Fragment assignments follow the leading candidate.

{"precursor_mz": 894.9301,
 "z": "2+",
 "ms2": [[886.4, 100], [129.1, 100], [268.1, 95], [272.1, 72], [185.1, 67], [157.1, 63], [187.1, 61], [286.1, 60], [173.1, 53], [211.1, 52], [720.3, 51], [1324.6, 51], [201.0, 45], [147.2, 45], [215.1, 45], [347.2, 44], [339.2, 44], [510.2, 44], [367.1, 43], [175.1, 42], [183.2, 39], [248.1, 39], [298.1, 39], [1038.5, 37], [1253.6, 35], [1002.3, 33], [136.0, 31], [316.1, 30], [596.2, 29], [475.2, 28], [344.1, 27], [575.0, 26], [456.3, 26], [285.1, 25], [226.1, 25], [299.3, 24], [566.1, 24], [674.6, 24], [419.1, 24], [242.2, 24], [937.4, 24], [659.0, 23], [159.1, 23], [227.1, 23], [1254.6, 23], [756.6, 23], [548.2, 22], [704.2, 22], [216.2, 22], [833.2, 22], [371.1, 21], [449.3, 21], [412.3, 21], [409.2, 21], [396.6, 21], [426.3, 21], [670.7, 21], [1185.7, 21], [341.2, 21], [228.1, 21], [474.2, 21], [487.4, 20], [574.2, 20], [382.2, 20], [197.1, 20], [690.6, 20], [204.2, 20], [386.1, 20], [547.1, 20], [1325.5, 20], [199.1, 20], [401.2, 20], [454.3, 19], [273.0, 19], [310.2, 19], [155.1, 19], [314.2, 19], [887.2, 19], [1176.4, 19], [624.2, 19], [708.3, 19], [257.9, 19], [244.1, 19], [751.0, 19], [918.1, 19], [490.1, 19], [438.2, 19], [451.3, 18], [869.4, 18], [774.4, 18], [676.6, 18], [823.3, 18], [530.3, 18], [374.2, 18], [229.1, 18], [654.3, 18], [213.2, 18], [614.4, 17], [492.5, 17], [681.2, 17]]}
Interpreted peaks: 147.2 (y1); 248.1 (y2); 347.2 (y3); 510.2 (y4); 720.3 (y6); 823.3 (y7); 937.4 (y8); 1038.5 (y9); 1253.6 (y11); 1324.6 (y12); 185.1 (b2); 129.1 (y1-H2O); 268.1 (b3-H3PO4); 367.1 (b4-H3PO4); 438.2 (b5-H3PO4); 157.1 (a2); 136.0 (imm(Y)); 1254.6 (y11 M+1); 1325.5 (y12 M+1)
Best hit: AIT[Phospho]VASQTNCPLYVTK - 75% or AITVAS[Phospho]QTNCPLYVTK - 20%
These differ only in where the modification sits.
From protein: Dihydropyrimidinase-related protein 3 (Dpysl3, Q62952)
Position in protein: 239-254

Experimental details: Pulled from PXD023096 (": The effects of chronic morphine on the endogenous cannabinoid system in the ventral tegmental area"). The origin of the sample is Rattus norvegicus. Conditions of this sample: strain: Sprague Dawley; material: ventral tegmental area tissue; extract: RIPA lysate, SDS-PAGE in-gel trypsin digest. The instrument was Orbitrap Fusion Lumos. MS2 resolution: low (0.5 m/z tolerance).